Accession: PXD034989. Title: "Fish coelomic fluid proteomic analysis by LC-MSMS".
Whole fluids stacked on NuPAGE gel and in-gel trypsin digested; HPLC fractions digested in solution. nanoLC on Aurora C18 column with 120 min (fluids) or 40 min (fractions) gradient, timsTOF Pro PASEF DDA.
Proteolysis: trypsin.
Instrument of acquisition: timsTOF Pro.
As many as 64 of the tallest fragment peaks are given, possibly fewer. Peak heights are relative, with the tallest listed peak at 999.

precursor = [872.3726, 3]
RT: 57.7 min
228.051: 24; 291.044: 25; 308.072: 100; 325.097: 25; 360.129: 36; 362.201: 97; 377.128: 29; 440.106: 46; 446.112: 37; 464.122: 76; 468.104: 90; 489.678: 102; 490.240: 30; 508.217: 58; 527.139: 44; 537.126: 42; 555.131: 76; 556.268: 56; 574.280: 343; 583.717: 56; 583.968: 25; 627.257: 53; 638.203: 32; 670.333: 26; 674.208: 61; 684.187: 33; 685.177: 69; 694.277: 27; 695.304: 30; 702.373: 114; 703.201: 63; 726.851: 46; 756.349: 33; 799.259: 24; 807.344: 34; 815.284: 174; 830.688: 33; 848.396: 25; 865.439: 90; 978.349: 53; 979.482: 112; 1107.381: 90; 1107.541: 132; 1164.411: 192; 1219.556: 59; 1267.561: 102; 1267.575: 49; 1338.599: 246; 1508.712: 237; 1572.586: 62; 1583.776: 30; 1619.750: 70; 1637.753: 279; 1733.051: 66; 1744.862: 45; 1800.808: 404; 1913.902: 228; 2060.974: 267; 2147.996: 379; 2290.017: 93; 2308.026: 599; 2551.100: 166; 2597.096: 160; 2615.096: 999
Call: C(+57.02)M(+15.99)C(+57.02)SFLYEGLAC(+57.02)QNYKPDNTK
ID confidence: 0.99
Mods: carbamidomethylation on C1, oxidation on M2, carbamidomethylation on C3 and carbamidomethylation on C12
Formula: C110H167N29O37S4
Error: -0.0 ppm
Explained intensity: 78%
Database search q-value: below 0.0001
Peak annotations:
2615.096  precursor
2308.026  y19
1800.808  y15
2147.996  y18
574.280  y5
1637.753  y14
2060.974  y17
1338.599  y11
1508.712  y13
1913.902  y16
1164.411  b9
815.284  b6
1107.541  y9
702.373  y6
979.482  y8
308.072  b2
362.201  y3
2290.017  y19-18
865.439  y7
468.104  b3
1107.381  b8
555.131  b4
1619.750  y14-18
508.217  C(+57.02)SFL internal
556.268  y5-18
978.349  b7
1267.575  y10
440.106  a3
527.139  a4
537.126  b4-18
360.129  AC(+57.02)Q internal
684.187  b5-18
638.203  b5-64
490.240  y8^2